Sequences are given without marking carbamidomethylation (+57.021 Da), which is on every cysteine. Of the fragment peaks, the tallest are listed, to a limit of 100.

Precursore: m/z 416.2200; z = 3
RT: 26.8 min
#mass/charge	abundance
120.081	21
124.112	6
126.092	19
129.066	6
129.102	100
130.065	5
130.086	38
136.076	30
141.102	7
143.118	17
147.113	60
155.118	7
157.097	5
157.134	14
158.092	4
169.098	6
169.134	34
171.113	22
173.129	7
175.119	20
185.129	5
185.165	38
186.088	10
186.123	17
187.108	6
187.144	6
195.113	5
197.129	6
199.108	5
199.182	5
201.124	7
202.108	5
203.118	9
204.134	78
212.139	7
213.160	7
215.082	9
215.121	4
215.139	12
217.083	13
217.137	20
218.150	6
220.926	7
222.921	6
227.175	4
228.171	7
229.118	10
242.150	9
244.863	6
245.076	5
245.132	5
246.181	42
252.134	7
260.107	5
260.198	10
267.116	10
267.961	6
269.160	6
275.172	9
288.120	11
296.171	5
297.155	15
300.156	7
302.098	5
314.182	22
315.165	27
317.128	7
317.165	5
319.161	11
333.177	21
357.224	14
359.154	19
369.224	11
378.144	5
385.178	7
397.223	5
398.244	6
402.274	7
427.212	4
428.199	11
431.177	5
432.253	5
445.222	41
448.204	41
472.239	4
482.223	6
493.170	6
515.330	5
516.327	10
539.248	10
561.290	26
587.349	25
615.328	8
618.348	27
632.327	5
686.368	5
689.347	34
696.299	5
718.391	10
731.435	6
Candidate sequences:
- KGQMIGAIDEGK, 0.99
Modified residues: none | Elemental formula: C52H91N15O18S | Error: -0.4 ppm | Share of listed intensity explained: 44% | Residues the ladder does not order: K1-G2
Fragment annotation:
| m/z | ion |
|---|---|
| 129.102 | y1-H2O |
| 204.134 | y2 |
| 147.113 | y1 |
| 448.204 | y4 |
| 445.222 | b4 |
| 130.086 | y1-NH3 |
| 689.347 | y7 |
| 315.165 | y3-H2O |
| 561.290 | y5 |
| 314.182 | b3 |
| 333.177 | y3 |
| 186.123 | b2 |
| 297.155 | b3-NH3 |
| 428.199 | b4-NH3 |
| 242.150 | IGA internal |
| 615.328 | b6 |
| 317.128 | GQM internal |
| 300.156 | AID internal |
| 187.108 | y2-NH3 |
| 169.098 | b2-NH3 |
| 302.098 | DEG internal |
| 632.327 | y6 |
| 296.171 | b3-H2O |
| 686.368 | b7 |
| 431.177 | y4-NH3 |
| 427.212 | b4-H2O |

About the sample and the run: Sample details: organism: Clostridium kluyveri-dominated enrichment culture; material: cell pellet; medium: mineral medium. Proteins were subjected to digestion with trypsin. MS instrument: Q Exactive | fragmentation: HCD.